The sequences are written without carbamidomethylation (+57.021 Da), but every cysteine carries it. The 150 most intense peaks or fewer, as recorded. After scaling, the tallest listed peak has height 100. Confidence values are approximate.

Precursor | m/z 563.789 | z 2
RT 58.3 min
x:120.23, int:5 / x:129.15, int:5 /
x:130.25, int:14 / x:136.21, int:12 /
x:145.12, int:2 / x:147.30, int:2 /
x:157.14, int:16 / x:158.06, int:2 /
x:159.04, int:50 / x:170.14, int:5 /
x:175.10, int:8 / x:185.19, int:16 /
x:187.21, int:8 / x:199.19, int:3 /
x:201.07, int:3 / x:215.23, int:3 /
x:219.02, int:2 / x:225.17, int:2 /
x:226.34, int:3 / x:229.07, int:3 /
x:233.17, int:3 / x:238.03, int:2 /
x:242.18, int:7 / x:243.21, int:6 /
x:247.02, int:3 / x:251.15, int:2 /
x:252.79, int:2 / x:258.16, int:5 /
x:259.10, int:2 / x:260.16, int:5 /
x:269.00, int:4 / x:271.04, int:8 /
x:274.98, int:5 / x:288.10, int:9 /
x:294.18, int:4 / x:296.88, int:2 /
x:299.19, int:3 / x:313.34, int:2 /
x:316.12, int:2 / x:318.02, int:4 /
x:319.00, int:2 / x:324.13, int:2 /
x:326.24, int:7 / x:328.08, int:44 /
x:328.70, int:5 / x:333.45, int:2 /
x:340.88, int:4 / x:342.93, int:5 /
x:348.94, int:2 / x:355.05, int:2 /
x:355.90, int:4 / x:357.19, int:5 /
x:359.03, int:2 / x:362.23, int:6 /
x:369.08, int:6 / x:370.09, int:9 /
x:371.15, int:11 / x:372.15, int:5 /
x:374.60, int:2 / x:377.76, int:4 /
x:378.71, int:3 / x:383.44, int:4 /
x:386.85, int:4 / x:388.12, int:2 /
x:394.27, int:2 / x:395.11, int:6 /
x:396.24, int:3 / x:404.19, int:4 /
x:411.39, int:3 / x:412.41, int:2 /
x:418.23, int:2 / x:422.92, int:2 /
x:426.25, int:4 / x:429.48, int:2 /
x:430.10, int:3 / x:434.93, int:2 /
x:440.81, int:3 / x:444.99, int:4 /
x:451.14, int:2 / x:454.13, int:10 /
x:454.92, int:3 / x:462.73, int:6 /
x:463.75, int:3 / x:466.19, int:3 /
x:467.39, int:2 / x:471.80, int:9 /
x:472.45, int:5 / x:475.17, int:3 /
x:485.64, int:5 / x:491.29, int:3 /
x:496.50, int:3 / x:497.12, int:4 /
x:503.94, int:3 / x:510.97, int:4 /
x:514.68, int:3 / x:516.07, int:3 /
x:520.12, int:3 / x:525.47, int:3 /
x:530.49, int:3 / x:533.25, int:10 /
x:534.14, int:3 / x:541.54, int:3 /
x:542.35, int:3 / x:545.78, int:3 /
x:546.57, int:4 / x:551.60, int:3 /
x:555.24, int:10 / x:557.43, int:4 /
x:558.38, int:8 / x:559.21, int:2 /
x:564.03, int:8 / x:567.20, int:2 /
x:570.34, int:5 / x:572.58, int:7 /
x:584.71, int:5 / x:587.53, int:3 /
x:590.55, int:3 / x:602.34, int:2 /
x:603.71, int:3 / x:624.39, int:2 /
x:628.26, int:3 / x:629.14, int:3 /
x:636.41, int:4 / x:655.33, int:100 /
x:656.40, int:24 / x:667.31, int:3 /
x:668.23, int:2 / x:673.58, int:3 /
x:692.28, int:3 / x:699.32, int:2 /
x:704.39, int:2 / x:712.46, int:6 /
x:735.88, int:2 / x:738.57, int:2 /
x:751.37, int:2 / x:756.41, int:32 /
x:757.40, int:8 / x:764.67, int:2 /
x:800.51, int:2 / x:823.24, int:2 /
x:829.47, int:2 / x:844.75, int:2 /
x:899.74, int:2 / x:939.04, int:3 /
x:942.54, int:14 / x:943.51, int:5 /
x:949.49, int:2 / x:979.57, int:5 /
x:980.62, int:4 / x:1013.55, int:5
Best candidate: LAWTPYGYR
Reliability: confident
Alternative assignments: none close
Mods: none
Elemental formula: C55H75N13O13
Calculated monoisotopic mass: 1125.5607 Da
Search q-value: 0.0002
Observed mass: 1125.563 Da
Order taken from the database: Y6-Y8
Fragment annotation: y1 (175.10); y4 (558.38); y5 (655.33); y5^2+ (328.08); y6 (756.41); y7 (942.54); y7^2+ (471.80); y8 (1013.55); b2 (185.19); b3 (371.15); b4-H2O (454.13); a2 or y1-H2O (157.14); imm Y (136.21); imm W (159.04); y4 13C (559.21); y5 13C (656.40); y6 13C (757.40); y7 13C (943.51)

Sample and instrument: The analysed material came from Methylorubrum extorquens PA1. The sample: strain: PA1; material: bacterial cells; setting: in planta (Arabidopsis thaliana phyllosphere). Digestion enzyme: trypsin. The spectra come from Orbitrap Fusion, and fragmentation was by HCD. Expect fragment mass errors of up to 0.5 m/z.